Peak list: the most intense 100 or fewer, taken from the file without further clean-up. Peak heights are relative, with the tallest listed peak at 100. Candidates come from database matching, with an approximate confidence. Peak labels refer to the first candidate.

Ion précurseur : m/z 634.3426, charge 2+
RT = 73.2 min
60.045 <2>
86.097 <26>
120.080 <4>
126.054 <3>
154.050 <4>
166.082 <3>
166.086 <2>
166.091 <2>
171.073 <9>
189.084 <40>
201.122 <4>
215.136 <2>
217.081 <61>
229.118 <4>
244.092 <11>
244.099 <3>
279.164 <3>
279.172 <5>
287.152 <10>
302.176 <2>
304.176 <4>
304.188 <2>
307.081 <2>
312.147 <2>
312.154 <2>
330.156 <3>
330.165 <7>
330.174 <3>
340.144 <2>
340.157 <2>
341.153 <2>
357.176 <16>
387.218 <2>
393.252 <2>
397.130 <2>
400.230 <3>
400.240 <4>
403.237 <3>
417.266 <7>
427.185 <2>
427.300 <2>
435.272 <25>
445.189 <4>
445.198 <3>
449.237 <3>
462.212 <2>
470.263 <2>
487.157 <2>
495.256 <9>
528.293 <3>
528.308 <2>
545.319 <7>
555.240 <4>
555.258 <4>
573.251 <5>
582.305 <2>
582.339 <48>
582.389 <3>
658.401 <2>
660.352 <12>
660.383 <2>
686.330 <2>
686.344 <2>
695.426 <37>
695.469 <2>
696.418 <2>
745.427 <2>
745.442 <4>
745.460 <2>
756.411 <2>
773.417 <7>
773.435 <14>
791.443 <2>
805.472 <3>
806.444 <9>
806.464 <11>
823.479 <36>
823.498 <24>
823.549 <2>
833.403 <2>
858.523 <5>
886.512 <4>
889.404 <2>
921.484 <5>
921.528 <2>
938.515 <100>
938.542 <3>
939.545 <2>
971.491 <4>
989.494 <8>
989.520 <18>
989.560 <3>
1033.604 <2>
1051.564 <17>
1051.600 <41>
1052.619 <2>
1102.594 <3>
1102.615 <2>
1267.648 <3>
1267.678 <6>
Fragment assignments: 60.045 [a1], 86.097 [immonium L/I], 120.080 [immonium F], 166.086 [y1], 189.084 [a2], 201.122 [internal ID-CO], 217.081 [b2], 229.118 [internal ID], 244.092 [internal DQ], 279.172 [y2], 302.176 [a3], 304.176 [internal FR], 312.154 [b3-H2O], 330.165 [b3], 357.176 [internal IDQ], 427.185 [b4-H2O], 435.272 [y3], 445.189 [b4], 470.263 [internal IDQL], 495.256 [b8(2+)], 545.319 [internal QLFR], 555.240 [b5-H2O], 573.251 [b5], 582.305 [y9-NH3(2+)], 582.339 [y4], 686.330 [b6], 695.426 [y5], 806.464 [y6-NH3], 823.479 [y6], 833.403 [b7], 921.484 [y7-NH3], 938.515 [y7], 971.491 [b8-H2O], 989.494 [b8], 1051.600 [y8], 1102.594 [b9]
Candidate peptides: {"SEIDQLFRIF": "firm"}
Elemental formula: C59H90N14O17
Calculated mass: 1266.6608 Da
Bond coverage: 8 of 9
Residues whose order the peaks leave open: S1-E2

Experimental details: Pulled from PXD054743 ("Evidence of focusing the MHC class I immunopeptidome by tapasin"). Organism: Homo sapiens. Recorded for this sample: strain: LCL 721.220; material: B-lymphoblast cell line; genotype: HLA-B*44:05 with tapasin; extract: MHC class I immunoaffinity purified peptides, acid eluted; fraction: 4. These peptides were analyzed without prior protease digestion. Source instrument: TripleTOF 5600.